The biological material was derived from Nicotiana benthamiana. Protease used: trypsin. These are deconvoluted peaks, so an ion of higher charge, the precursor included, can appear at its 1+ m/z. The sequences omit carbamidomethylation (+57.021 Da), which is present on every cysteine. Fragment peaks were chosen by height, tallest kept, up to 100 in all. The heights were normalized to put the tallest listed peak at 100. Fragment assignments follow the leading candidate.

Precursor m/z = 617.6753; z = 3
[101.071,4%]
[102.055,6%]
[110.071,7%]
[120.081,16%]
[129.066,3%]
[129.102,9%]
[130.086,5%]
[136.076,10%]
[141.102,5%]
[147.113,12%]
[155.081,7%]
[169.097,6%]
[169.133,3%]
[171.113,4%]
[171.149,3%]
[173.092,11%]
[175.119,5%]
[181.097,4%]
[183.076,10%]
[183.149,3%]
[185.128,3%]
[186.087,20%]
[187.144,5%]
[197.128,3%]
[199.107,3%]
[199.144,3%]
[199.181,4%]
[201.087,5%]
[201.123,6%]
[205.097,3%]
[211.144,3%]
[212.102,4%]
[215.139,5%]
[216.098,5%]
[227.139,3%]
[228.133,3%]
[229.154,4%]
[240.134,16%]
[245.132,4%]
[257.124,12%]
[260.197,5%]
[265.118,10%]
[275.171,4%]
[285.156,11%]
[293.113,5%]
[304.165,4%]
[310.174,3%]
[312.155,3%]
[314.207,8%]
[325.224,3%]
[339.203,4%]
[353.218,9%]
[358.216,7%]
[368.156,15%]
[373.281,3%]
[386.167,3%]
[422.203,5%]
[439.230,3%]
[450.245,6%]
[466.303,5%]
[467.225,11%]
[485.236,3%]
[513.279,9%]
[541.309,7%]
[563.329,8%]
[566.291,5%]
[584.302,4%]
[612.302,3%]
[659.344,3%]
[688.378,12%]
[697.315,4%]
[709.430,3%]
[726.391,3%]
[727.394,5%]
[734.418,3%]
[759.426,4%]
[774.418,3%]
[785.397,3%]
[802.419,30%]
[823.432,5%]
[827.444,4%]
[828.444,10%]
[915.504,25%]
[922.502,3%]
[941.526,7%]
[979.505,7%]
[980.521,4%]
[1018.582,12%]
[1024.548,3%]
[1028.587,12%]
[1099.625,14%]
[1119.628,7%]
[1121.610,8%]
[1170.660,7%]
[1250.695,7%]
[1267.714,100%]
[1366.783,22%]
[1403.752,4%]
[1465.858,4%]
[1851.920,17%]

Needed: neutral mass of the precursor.
1850.004 Da, from (m/z − 1.00728) × 3.

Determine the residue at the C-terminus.
The residue is lysine (K).

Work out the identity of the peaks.
y1+ = 147.113, y5+ = 541.309, y6+ = 688.378, y7+ = 802.419, y8+ = 915.504, y9+ = 1028.587, y10+ = 1099.625, y11+ = 1170.660, y12+ = 1267.714, y13+ = 1366.783, y14+ = 1465.858, b2+ = 201.087, b4+ = 386.167, b5+ = 485.236, b6+ = 584.302, b9+ = 823.432, y1-H2O+ = 129.102, y1-NH3+ = 130.086, y2-NH3+ = 229.154, y7-NH3+ = 785.397, y12-NH3+ = 1250.695, b2-H2O+ = 183.076, b4-H2O+ = 368.156, b5-H2O+ = 467.225, b6-H2O+ = 566.291, a1+ = 102.055, a2+ = 173.092, int AG = 129.066, int PA-CO = 141.102, int PA = 169.097, int VP-CO = 169.133, int VV-CO = 171.149, int AL = 185.128, int GQ = 186.087, int VP = 197.128, int VV = 199.144, int FG = 205.097, int QV = 228.133, int PAA = 240.134, int AGQ = 257.124, int GQV = 285.156, int VPAA = 339.203, int PAAL = 353.218, int PAALL = 466.303, immonium Q = 101.071, immonium H = 110.071, immonium F = 120.081

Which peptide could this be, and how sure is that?
EAGQVVPAALLNFGTHVK
How sure: firm, 99%

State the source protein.
RNA helicase (LOC104216693, A0A1U7VT55, Nicotiana sylvestris), residues 480 to 497; it is shared, with other genes numbering 2.

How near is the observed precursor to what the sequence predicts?
Expected m/z 617.6756; deviation -0.5 ppm.